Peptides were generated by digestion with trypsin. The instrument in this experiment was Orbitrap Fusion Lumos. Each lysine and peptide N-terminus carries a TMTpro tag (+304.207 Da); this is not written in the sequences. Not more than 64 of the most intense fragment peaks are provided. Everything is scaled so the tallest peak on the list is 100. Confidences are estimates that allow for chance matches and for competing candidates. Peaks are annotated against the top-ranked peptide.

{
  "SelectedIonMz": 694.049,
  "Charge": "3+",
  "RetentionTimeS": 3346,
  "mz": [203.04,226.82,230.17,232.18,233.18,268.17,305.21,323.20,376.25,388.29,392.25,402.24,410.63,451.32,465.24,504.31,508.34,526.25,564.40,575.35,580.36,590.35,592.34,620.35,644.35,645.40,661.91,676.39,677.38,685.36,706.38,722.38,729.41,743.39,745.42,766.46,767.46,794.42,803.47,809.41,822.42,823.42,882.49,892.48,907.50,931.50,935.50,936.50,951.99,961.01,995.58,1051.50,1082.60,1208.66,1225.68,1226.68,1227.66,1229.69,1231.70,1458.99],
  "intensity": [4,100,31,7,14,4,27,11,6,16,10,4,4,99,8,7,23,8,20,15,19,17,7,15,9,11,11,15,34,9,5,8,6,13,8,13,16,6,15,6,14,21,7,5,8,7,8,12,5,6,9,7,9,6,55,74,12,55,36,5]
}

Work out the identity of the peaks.
305.21 → tag ion
323.20 → y3++
402.24 → y5++
451.32 → y1
508.34 → y2
645.40 → y3
803.47 → y5
809.41 → b4
1051.50 → b6

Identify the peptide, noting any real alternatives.
M(ox)LEDQNLISAHGK
Posterior probability: 99%

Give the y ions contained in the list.
y1, y2, y3 and y5.

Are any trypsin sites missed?
It has none.

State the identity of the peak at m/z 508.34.
mz=508.34; ion=y2; description=the last 2 residues (GK), charge 1+